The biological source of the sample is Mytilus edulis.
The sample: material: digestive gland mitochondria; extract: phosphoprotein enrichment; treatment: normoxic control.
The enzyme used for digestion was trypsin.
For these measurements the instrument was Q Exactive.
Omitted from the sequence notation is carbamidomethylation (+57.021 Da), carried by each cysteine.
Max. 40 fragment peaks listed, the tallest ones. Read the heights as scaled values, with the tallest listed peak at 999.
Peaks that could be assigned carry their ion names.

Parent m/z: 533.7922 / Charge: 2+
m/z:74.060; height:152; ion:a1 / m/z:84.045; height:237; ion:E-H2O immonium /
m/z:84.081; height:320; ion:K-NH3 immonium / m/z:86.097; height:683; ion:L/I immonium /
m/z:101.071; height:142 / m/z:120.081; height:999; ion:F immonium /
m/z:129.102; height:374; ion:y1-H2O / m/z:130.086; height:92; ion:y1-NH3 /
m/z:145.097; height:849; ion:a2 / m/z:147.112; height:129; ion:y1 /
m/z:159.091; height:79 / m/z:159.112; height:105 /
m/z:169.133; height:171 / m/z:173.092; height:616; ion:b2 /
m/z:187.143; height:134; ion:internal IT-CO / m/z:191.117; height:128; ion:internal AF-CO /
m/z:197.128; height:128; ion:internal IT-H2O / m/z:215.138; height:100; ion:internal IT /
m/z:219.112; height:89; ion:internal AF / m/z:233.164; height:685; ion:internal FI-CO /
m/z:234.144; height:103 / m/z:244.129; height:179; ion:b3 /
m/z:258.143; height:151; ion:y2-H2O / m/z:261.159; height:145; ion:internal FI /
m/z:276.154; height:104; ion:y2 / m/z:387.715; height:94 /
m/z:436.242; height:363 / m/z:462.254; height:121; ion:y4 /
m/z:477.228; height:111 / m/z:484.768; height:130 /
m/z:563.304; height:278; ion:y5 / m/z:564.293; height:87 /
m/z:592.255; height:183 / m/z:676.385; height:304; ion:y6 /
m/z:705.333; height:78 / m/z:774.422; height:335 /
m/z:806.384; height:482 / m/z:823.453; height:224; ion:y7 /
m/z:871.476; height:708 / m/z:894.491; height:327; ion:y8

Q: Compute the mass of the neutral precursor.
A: M = (m/z − 1.00728) × 2 = 1065.570 Da.

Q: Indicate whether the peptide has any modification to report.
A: Nope.

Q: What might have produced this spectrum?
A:
1) TAAFITSVEK (confident, 99%)